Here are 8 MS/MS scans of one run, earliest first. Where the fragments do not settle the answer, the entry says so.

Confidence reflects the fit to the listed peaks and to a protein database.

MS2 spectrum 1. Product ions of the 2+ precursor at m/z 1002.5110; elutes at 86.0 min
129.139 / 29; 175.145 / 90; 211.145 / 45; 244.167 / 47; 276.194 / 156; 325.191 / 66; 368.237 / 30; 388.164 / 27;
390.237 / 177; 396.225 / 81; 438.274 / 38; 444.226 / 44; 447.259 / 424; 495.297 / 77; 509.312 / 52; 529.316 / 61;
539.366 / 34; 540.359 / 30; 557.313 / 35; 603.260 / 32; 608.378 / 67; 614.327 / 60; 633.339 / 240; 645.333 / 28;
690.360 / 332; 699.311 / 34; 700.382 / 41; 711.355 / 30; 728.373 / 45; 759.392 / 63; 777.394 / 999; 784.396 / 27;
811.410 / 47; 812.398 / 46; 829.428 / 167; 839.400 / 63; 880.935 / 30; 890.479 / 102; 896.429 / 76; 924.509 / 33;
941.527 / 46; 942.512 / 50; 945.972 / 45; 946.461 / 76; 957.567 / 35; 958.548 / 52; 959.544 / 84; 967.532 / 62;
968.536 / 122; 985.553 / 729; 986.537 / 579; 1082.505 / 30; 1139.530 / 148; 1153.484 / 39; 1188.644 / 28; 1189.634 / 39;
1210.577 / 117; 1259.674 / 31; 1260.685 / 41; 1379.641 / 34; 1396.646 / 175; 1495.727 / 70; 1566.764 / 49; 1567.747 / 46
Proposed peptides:
1) IPVQAVWAGWGH(cam)ASENPK (0.70)
2) none of these (0.30)
Precursor neutral mass: 2003.007 Da
Fragment assignments:
- 244.167: y2
- 839.400: y7
- 896.429: y8
- 1082.505: y9
- 1139.530: y10
- 1210.577: y11
- 1396.646: y12
- 1495.727: y13
- 1566.764: y14
- 945.972: y17^2
- 211.145: b2
- 438.274: b4
- 509.312: b5
- 608.378: b6
- 759.392: b14^2
- 880.935: b16^2

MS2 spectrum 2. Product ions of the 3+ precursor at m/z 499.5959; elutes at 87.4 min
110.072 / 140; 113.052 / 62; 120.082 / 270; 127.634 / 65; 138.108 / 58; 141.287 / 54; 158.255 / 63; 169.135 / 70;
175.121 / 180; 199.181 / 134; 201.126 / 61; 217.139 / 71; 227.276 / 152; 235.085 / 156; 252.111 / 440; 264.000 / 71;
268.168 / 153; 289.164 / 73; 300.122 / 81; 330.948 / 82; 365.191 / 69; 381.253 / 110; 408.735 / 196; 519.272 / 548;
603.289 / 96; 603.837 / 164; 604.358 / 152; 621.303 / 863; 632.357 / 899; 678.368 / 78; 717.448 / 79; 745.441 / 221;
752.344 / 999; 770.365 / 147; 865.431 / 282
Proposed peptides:
1) NHPGLLLMD(-h2o)TTFR (0.50)
2) NHPGLLLMDT(-h2o)TFR (0.20)
3) NHPGLLLMDTT(-h2o)FR (0.20)
Precursor neutral mass: 1495.766 Da
Fragment assignments for the leading candidate:
- 175.121: y1
- 621.303: y5
- 752.344: y6
- 865.431: y7
- 252.111: b2
- 519.272: b5
- 632.357: b6
- 745.441: b7
- 603.289: y5-18
- 235.085: b2-17
- 604.358: a6
- 717.448: a7
- 268.168: internal-PGL
- 300.122: internal-D(-h2o)TT
- 381.253: internal-PGLL
- 110.072: Imm-H
- 120.082: Imm-F

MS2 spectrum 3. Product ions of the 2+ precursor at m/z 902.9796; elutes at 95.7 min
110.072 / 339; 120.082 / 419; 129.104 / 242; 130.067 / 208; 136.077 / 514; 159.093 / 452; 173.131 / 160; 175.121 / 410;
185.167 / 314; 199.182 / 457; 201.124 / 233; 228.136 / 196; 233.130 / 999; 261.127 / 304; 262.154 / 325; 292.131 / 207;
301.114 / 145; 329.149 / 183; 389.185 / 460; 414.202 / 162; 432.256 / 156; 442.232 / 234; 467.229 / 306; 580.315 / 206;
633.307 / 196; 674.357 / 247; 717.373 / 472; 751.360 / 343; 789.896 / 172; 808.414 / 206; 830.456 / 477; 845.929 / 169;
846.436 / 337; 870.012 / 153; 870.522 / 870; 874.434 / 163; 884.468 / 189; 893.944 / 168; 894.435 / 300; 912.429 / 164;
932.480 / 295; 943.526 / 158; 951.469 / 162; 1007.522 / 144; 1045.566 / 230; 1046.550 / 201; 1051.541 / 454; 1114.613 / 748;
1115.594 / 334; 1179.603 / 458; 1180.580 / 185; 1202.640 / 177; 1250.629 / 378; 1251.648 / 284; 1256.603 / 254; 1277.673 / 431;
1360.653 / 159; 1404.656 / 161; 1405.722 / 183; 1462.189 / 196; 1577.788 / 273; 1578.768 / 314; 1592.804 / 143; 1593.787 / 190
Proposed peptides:
1) IVGD(cam)LAQFMVQNGLSR (0.65)
2) (cam)-IVGDLAQFMVQNGLSR (0.10)
3) none of these (0.25)
Precursor neutral mass: 1803.945 Da
Fragment assignments for the leading candidate:
- 175.121: y1
- 262.154: y2
- 432.256: y4
- 674.357: y6
- 1051.541: y9
- 1179.603: y10
- 1250.629: y11
- 1592.804: y14
- 846.436: y15^2
- 442.232: b4
- 884.468: b8-17
- 185.167: a2
- 329.149: internal-VGD(cam)
- 414.202: internal-GD(cam)LA
- 120.082: Imm-F

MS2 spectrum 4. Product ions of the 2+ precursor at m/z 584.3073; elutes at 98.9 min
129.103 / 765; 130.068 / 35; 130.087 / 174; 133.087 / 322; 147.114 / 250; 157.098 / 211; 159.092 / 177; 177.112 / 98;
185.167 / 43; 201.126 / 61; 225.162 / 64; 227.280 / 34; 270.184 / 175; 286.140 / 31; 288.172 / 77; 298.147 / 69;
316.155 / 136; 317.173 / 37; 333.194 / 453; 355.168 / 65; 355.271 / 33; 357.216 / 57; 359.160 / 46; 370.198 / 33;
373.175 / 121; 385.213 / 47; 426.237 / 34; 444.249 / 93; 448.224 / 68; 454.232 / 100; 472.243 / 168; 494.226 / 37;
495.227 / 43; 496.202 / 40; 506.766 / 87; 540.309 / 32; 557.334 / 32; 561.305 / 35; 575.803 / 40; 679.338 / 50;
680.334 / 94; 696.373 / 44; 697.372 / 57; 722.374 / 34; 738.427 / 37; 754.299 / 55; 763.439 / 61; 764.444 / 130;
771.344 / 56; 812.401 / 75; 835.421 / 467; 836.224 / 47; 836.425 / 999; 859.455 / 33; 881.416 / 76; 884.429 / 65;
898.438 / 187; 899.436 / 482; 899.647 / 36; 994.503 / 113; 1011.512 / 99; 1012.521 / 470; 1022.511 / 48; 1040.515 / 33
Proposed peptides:
1) GVISDILDWK, carrying a sodium ion in place of a proton (+21.982 Da) at an undetermined site (0.90)
Precursor neutral mass: 1166.600 Da
Fragment assignments:
- 147.114: y1
- 333.194: y2
- 448.224: y3
- 561.305: y4
- 898.438: y7
- 1011.512: y8
- 157.098: b2
- 270.184: b3
- 357.216: b4
- 494.226: b5
- 835.421: b8
- 130.087: y1-17
- 881.416: y7-17
- 994.503: y8-17
- 129.103: a2
- 575.803: prec-17^2
- 201.126: internal-IS
- 159.092: Imm-W

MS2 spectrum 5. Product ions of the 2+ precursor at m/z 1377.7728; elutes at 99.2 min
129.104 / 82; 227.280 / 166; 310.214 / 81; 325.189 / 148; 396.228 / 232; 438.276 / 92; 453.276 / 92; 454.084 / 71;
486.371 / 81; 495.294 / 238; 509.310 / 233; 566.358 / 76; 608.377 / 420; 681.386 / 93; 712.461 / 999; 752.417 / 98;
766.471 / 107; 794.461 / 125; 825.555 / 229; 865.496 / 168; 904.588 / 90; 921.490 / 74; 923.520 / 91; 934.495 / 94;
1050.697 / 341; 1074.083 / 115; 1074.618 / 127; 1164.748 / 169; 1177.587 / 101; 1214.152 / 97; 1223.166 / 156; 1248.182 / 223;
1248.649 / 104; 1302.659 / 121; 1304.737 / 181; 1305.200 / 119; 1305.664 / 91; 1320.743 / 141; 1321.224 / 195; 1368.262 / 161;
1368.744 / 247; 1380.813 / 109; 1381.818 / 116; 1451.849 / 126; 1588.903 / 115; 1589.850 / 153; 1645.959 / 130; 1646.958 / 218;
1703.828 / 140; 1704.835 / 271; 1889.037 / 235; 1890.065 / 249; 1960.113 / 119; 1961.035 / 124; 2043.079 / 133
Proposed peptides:
1) IPVQAVWAGWGHASENPKLPELLLK picked at isotope +1 (0.99)
Calculated mass: 2752.5065 Da | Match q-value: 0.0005 | Precursor neutral mass: 2753.531 Da (M+1 peak)
Fragment assignments:
- 486.371: y4
- 712.461: y6
- 825.555: y7
- 1050.697: y9
- 1164.748: y10
- 1380.813: y12
- 1451.849: y13
- 1588.903: y14
- 1645.959: y15
- 1889.037: y17
- 1320.743: y24^2
- 310.214: b3
- 438.276: b4
- 509.310: b5
- 608.377: b6
- 794.461: b7
- 865.496: b8
- 1302.659: b12
- 1703.828: b16
- 129.104: y1-18
- 1214.152: y22-17^2
- 1368.262: prec-18^2
- 1368.744: prec-17^2
- 325.189: internal-PVQ
- 396.228: internal-PVQA
- 453.276: internal-LPEL
- 495.294: internal-PVQAV
- 566.358: internal-PELLL
- 1381.818: y12 M+1
- 1646.958: y15 M+1
- 1704.835: b16 M+1

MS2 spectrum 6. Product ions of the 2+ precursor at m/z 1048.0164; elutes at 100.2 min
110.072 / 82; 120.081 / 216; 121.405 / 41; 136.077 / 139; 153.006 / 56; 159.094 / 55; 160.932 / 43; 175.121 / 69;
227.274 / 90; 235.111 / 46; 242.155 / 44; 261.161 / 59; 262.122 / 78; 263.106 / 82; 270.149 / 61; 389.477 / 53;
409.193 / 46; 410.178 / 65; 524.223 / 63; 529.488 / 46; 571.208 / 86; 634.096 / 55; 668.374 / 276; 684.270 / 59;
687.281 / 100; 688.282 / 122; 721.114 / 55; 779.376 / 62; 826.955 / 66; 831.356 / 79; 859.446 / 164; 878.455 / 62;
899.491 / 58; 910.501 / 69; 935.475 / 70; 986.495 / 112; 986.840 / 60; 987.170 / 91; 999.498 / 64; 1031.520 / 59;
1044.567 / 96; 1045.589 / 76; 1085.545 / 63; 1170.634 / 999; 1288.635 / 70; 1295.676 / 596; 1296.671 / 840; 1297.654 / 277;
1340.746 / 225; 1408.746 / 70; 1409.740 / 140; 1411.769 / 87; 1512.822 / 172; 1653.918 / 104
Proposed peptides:
1) DFFNYLPLSSQDPAPVRE (0.90)
Calculated mass: 2094.0058 Da | Precursor error: +5.9 ppm | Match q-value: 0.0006 | Precursor neutral mass: 2094.018 Da
Fragment assignments:
- 668.374: y6
- 1085.545: y10
- 1295.676: y12
- 1408.746: y13
- 263.106: b2
- 410.178: b3
- 524.223: b4
- 687.281: b5
- 235.111: a2
- 409.193: internal-FFN
- 120.081: Imm-F
- 136.077: Imm-Y
- 1296.671: y12 M+1

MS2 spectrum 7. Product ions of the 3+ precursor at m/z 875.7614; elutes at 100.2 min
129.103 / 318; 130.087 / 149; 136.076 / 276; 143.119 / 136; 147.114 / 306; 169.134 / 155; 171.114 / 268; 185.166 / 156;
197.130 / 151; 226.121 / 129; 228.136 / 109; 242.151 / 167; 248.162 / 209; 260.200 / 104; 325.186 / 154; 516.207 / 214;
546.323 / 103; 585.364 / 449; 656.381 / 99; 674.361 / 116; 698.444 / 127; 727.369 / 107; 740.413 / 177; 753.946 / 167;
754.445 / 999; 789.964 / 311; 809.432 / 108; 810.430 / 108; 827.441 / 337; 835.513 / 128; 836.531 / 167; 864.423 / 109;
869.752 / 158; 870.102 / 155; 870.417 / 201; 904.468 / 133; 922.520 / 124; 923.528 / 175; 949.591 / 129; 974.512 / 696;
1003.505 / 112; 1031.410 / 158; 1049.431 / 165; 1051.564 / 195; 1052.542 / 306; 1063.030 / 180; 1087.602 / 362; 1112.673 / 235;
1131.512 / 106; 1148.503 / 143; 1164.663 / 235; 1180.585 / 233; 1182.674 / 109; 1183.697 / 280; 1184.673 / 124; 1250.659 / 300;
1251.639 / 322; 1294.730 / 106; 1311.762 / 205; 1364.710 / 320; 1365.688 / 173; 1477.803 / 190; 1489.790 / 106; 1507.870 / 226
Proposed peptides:
1) EENKSDMNTVLNYIFSH(cam)AQVTK (0.90)
Calculated mass: 2624.2541 Da | Precursor error: +3.2 ppm | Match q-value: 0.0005 | Precursor neutral mass: 2624.262 Da
Fragment assignments:
- 147.114: y1
- 248.162: y2
- 546.323: y5
- 740.413: y6
- 827.441: y7
- 974.512: y8
- 1087.602: y9
- 1250.659: y10
- 1364.710: y11
- 1477.803: y12
- 1063.030: y18^2
- 1049.431: b9
- 1148.503: b10
- 129.103: y1-18
- 130.087: y1-17
- 809.432: y7-18
- 810.430: y7-17
- 1031.410: b9-18
- 516.207: b9-18^2
- 1131.512: b19-17^2
- 869.752: prec-18^3
- 870.102: prec-17^3
- 136.076: Imm-Y

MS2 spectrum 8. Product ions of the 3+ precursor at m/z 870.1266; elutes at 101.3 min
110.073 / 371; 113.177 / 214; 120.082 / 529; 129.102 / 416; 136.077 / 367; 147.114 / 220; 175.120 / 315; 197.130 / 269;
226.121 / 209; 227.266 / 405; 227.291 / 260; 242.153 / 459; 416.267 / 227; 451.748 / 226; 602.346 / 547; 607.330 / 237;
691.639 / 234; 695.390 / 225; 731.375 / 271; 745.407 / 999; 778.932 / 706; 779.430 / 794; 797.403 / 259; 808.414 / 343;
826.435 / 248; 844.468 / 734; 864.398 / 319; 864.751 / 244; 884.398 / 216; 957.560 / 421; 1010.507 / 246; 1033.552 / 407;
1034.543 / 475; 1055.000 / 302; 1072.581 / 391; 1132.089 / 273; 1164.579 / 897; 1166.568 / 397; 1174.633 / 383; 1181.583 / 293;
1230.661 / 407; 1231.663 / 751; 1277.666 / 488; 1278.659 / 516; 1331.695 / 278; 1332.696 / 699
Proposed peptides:
1) LQVEHPVTEMITGTDLVE(me)WQLR (0.90)
Calculated mass: 2607.3367 Da | Precursor error: +8.2 ppm | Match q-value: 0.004 | Precursor neutral mass: 2607.358 Da
Fragment assignments:
- 175.120: y1
- 416.267: y3
- 602.346: y4
- 745.407: y5
- 844.468: y6
- 957.560: y7
- 1072.581: y8
- 1230.661: y10
- 1331.695: y11
- 242.153: b2
- 607.330: b5
- 1033.552: b9
- 1164.579: b10
- 1277.666: b11
- 110.073: Imm-H
- 1278.659: b11 M+1

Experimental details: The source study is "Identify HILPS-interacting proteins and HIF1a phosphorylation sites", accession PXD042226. The analysed material came from Homo sapiens. Sample details: material: RNA pull-down eluate; treatment: bait: biotinylated antisense HILPS RNA (control). Enzyme: trypsin. Tandem mass spectra were obtained on Q Exactive by means of HCD fragmentation.